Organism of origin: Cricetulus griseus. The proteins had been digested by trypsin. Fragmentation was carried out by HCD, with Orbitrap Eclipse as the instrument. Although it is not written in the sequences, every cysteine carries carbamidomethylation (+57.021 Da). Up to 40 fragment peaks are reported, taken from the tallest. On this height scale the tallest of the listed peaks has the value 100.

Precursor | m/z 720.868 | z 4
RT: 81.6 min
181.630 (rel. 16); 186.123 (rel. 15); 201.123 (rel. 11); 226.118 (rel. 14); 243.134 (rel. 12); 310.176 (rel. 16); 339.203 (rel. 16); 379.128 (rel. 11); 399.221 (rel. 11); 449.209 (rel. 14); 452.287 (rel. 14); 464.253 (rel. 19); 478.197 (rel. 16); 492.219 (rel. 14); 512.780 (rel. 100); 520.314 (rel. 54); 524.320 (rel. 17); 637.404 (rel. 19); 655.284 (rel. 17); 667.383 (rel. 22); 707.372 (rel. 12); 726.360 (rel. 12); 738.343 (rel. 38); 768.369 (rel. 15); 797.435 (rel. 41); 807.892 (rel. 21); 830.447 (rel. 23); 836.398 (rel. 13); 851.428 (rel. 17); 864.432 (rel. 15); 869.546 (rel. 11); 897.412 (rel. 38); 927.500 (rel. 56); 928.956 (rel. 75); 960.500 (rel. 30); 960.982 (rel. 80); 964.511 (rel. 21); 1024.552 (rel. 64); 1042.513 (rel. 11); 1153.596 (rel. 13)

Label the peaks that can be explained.
310.176 = y(2) +YK; 520.314 = y(4) +PL; 667.383 = y(5) +F; 830.447 = y(6) +Y; 927.500 = y(7) +P; 464.253 = y(7)^2+; 1024.552 = y(8) +P; 512.780 = y(8)^2+; 1153.596 = y(9) +E; 960.982 = y(16)^2+; 1042.513 = y(17)^2+ +Y; 186.123 = b(2) +GK; 524.320 = b(5) +PQI; 637.404 = b(6) +I; 797.435 = b(7) +C; 399.221 = b(7)^2+; 960.500 = b(8) +Y; 726.360 = b(13)^2+; 807.892 = b(14)^2+ +Y; 864.432 = b(15)^2+ +I; 928.956 = b(16)^2+ +E; 226.118 = internal PQ; 243.134 = internal IE; 339.203 = internal PQI; 452.287 = internal PQII; 492.219 = internal PEAGH; 655.284 = internal PEAGHY

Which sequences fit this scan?
GKPQIICYPEAGHYIEPPYFPLYK
How sure: firm, 99%